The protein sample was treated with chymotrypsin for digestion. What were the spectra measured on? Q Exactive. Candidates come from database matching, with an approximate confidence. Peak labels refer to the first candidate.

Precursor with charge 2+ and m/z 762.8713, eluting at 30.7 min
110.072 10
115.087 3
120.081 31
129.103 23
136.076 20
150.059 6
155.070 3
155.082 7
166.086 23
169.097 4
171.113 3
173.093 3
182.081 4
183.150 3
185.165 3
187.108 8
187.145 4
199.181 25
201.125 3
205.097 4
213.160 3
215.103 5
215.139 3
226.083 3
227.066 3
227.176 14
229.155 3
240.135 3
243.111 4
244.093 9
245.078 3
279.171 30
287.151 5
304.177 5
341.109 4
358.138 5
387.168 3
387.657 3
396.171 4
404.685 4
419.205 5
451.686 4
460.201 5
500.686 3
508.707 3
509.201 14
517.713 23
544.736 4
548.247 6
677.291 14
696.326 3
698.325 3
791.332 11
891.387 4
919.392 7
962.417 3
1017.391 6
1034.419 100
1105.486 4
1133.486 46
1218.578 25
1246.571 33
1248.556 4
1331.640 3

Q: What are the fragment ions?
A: 120.081 is immonium F, 166.086 is y1, 185.165 is int(VL-CO), 187.108 is int(DV-CO), 199.181 is int(LL-CO), 213.160 is int(VL), 215.103 is int(DV), 226.083 is int(EN-H2O), 227.066 is int(DE-H2O), 227.176 is int(LL), 243.111 is int(NQ), 244.093 is int(EN), 245.078 is int(DE), 279.171 is y2, 287.151 is b2-NH3, 304.177 is b2, 358.138 is int(NQD), 387.168 is b6-H2O²⁺, 387.657 is b6-NH3²⁺, 396.171 is b6²⁺, 419.205 is b3, 451.686 is b7-NH3²⁺, 460.201 is b7²⁺, 508.707 is b8-H2O²⁺, 509.201 is b8-NH3²⁺, 517.713 is b8²⁺, 548.247 is b4, 677.291 is b5, 791.332 is b6, 919.392 is b7, 1017.391 is b8-NH3, 1034.419 is b8, 1105.486 is a9, 1133.486 is b9, 1218.578 is a10, 1246.571 is b10

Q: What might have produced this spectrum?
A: FRDEENQDVLLF
Confidence: 99%

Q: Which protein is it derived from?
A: ATP synthase subunit beta (atpD, A0A0K2G7Z8), residues 246 to 257.